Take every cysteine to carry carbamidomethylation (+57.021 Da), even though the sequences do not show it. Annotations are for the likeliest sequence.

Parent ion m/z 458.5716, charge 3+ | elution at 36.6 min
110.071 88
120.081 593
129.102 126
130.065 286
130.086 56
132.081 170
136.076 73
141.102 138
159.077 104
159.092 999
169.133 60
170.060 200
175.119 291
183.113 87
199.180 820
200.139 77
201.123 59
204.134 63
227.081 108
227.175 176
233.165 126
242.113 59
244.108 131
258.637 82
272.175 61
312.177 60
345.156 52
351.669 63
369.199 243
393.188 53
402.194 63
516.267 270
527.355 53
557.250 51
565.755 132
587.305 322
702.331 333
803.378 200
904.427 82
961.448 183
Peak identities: 159.092 imm(W) | 199.180 a2 | 120.081 imm(F) | 702.331 y6 | 587.305 y5 | 175.119 y1 | 516.267 y4 | 369.199 y3 | 803.378 y7 | 961.448 y9 | 227.175 b2 | 565.755 y10-NH3++ | 244.108 internal WG | 159.077 internal GT | 110.071 imm(H) | 258.637 y4++ | 904.427 y8 | 402.194 y7++ | 351.669 y6++ | 312.177 y2 | 393.188 y7-H2O++ | 345.156 internal WGT
First choice: LLWGTTN[Deamidated]AFGHR
P(correct): 99%
Lower-ranked matches: none
Monoisotopic mass: 1372.6888 Da
Error: +3.0 ppm
Bonds covered: 10 of 11
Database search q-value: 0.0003
Neutral mass: 1372.693 Da

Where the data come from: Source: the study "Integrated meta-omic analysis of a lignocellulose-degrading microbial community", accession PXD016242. Experimental condition: organism: SEM1b microbial consortium (Ruminiclostridium thermocellum, Coprothermobacter proteolyticus, Methanothermobacter thermautotrophicus and others); material: cells from culture; medium: spruce cellulose medium; time: 23 h. enzyme=trypsin. Measured on Q Exactive (HCD).